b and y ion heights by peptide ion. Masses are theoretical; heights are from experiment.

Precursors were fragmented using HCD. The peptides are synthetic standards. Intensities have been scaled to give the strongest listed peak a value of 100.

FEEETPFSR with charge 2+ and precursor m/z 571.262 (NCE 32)
```text
865.405   100 y7+
506.272   57 y4+
277.118   43 b2+
607.320   36 y5+
736.362   34 y6+
994.448   19 y8+
175.119   12 y1+
406.161   9 b3+
253.640   7 y4++
262.151   5 y2+
409.219   4 y3+
304.164   3 y5++
535.203   2 b4+
```

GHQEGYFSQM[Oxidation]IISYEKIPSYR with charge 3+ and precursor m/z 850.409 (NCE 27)
```text
195.088   100 b2+
522.267   99 y4+
1142.584   73 y9+
1178.070   52 y19++
1114.041   42 y18++
1255.668   36 y10+
323.146   34 b3+
591.238   32 b10++
892.489   32 y7+
452.189   28 b4+
1049.519   28 y17++
635.351   25 y5+
1055.552   24 y8+
763.446   22 y6+
865.943   20 y14++
939.477   19 y15++
672.274   17 b6+
571.796   15 y9++
1181.468   13 b10+
819.342   13 b7+
175.119   13 y1+
1368.752   12 y11+
1014.480   11 b17++
1294.552   10 b11+
509.210   9 b5+
628.338   8 y10++
684.880   7 y11++
1407.636   7 b12+
758.397   7 y12++
1021.009   7 y16++
517.720   7 b9++
1034.433   7 b9+
906.374   5 b8+
528.280   4 y8++
647.780   4 b11++
822.427   4 y13++
893.891   4 b15++
747.838   4 b13++
1730.878   4 y14+
446.748   3 y7++
453.691   3 b8++
704.322   3 b12++
```

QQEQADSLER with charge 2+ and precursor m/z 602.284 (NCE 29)
```text
690.342   100 y6+
619.305   83 y5+
947.443   75 y8+
504.278   70 y4+
818.400   50 y7+
175.119   27 y1+
304.162   24 y2+
386.167   20 b3+
257.124   16 b2+
417.246   15 y3+
585.263   14 b5+
1075.501   4 y9+
409.704   3 y7++
1029.448   2 b9+
474.225   2 y8++
514.226   1 b4+
```

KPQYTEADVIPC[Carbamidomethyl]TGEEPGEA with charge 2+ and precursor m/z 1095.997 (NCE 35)
```text
373.172   100 y4+
1145.584   45 b10+
1032.500   26 b9+
1046.410   18 y10+
933.431   16 b8+
276.119   9 y3+
818.404   6 b7+
517.277   5 b4+
226.155   5 b2+
502.214   5 y5+
354.214   4 b3+
219.098   4 y2+
618.325   4 b5+
747.367   4 b6+
789.326   3 y8+
1402.667   1 b12+
688.278   1 y7+
```

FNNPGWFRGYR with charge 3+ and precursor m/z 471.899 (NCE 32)
```text
519.767   100 y8++
576.789   61 y9++
633.810   44 y10++
262.119   20 b2+
471.241   15 y7++
175.119   7 y1+
442.730   6 y6++
395.204   5 y3+
349.690   4 y5++
376.162   2 b3+
276.156   1 y4++
538.757   1 b9++
530.236   1 b5+
941.474   1 y7+
1038.527   1 y8+
698.373   1 y5+
338.182   1 y2+
884.453   1 y6+
```

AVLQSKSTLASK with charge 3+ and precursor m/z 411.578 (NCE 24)
```text
531.811   100 y10++
581.346   12 y11++
171.113   11 b2+
475.269   8 y9++
821.473   8 y8+
411.240   4 y8++
606.346   3 y6+
234.145   2 y2+
305.182   2 y3+
147.113   1 y1+
734.441   1 y7+
418.266   1 y4+
519.314   1 y5+
284.197   1 b3+
949.531   1 y9+
367.724   1 y7++
815.462   1 b8+
499.287   1 b5+
714.414   1 b7+
314.195   1 b6++
209.637   1 y4++
260.160   1 y5++
500.295   1 b10++
```

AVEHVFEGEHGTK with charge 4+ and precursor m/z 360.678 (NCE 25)
```text
456.890   100 y12+++
380.853   95 y10+++
423.867   82 y11+++
452.712   68 y8++
628.305   49 y6+
570.775   47 y10++
502.246   42 y9++
757.348   37 y7+
571.283   30 y5+
904.416   28 y8+
305.182   27 y3+
442.241   27 y4+
314.656   26 y6++
221.624   26 y4++
171.113   21 b2+
635.297   14 y11++
147.113   12 y1+
379.177   10 b10+++
379.177   10 y7++
437.214   9 b4+
1003.484   6 y9+
248.160   4 y2+
536.283   2 b5+
286.145   2 y5++
219.111   2 b4++
335.166   1 y9+++
683.351   1 b6+
302.143   1 y8+++
```

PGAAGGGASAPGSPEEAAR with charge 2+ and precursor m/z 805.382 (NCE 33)
```text
913.437   100 y9+
1071.506   33 y11+
1313.608   25 y15+
226.119   25 b3+
984.474   22 y10+
297.156   17 b4+
672.331   16 y6+
697.326   14 b10+
1256.587   13 y14+
539.257   12 b8+
1199.565   12 y13+
1142.544   10 y12+
155.081   10 b2+
626.289   9 b9+
1384.645   9 y16+
354.177   6 b5+
816.385   6 y8+
317.193   6 y3+
411.199   5 b6+
468.220   5 b7+
446.236   5 y4+
175.119   4 y1+
759.363   3 y7+
938.433   3 b13+
1512.704   2 y18+
457.222   2 y9++
1455.682   2 y17+
851.401   1 b12+
246.156   1 y2+
794.379   1 b11+
1293.571   1 b16+
575.278   1 y5+
1364.608   1 b17+
756.856   1 y18++
1164.528   1 b15+
```

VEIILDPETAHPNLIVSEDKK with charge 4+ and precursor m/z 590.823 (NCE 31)
```text
229.118   100 b2+
839.444   76 y15++
342.202   43 b3+
559.965   36 y15+++
953.499   26 y17++
896.957   25 y16++
275.208   21 y2+
705.378   21 y6+
606.309   21 y5+
455.286   17 b4+
1142.642   16 y10+
726.396   12 y13++
571.824   9 y10++
790.918   7 y14++
147.113   6 y1+
390.235   5 y3+
640.354   5 y11++
1010.540   5 b9+
818.462   5 y7+
1010.042   4 y18++
598.307   4 y16+++
353.193   3 y6++
568.370   3 b5+
683.397   3 b6+
519.277   3 y4+
1279.700   3 y11+
675.872   2 y12++
303.658   2 y5++
931.546   2 y8+
1045.589   1 y9+
658.348   1 b12++
715.370   1 b13++
771.912   1 b14++
1350.738   1 y12+
138.108   1 y2++
1315.689   1 b12+
754.406   1 y20+++
409.735   1 y7++
1451.785   1 y13+
673.697   1 y18+++
828.454   1 b15++
```

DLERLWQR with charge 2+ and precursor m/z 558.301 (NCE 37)
```text
500.788   100 y7++
175.119   43 y1+
602.341   33 y4+
489.257   25 y3+
379.725   24 y5++
813.425   17 b6+
514.262   16 b4+
229.118   15 b2+
941.484   13 b7+
627.346   12 b5+
303.178   10 y2+
444.246   5 y6++
358.161   3 b3+
471.246   2 b7++
407.216   1 b6++
```

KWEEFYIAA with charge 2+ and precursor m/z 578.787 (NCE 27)
```text
883.398   100 b6+
996.483   66 b7+
161.092   64 y2+
720.335   32 b5+
442.203   8 b6++
274.176   5 y3+
1067.520   5 b8+
573.267   4 b4+
444.224   2 b3+
498.745   2 b7++
315.182   1 b2+
360.671   1 b5++
437.239   1 y4+
534.263   1 b8++
```